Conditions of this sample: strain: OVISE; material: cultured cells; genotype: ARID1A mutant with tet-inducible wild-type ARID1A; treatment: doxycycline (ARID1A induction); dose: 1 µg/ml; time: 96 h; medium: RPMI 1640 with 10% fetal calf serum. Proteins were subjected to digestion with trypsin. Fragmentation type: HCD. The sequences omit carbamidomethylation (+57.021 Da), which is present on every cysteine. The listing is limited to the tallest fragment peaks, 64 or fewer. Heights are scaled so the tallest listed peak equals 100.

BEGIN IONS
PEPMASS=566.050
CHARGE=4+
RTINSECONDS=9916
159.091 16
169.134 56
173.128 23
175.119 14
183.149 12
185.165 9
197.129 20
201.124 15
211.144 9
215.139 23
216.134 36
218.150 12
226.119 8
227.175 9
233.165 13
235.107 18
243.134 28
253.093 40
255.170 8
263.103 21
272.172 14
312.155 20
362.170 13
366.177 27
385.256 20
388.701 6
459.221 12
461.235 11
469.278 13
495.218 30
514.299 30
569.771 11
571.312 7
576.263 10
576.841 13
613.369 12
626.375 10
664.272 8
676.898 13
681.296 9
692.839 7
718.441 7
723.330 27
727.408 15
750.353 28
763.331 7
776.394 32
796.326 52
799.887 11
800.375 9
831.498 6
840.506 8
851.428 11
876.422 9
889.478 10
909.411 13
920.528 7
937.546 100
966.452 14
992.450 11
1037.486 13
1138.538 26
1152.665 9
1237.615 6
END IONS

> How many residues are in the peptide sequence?
The peptide is 19 residues long.

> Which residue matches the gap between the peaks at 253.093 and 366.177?
The residue mass of leucine or isoleucine (L/I) is 113.084, which matches the gap of 113.084.

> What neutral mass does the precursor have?
By the relation M = (m/z − 1.00728) × 4, M is 2260.171 Da.

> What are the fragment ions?
175.119	y1
272.172	y2
385.256	y3
514.299	y4
613.369	y5
727.408	y6
937.546	y8
469.278	y8^2+
1152.665	y10
576.841	y10^2+
626.375	y11^2+
676.898	y12^2+
253.093	b2
366.177	b3
495.218	b4
681.296	b5
796.326	b6
909.411	b7
920.528	y8-NH3
992.450	b8-H2O
173.128	int. TV-CO
183.149	int. PL-CO
197.129	int. LT-H2O
201.124	int. TV
211.144	int. PL
215.139	int. LT
216.134	int. SK
243.134	int. LE
159.091	Imm-W

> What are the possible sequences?
DHLEWDLTVSKPLNVELPR [very high]

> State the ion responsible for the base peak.
The ion observed at m/z 937.546 is y8. It represents the last 8 residues (PLNVELPR), charge 1+.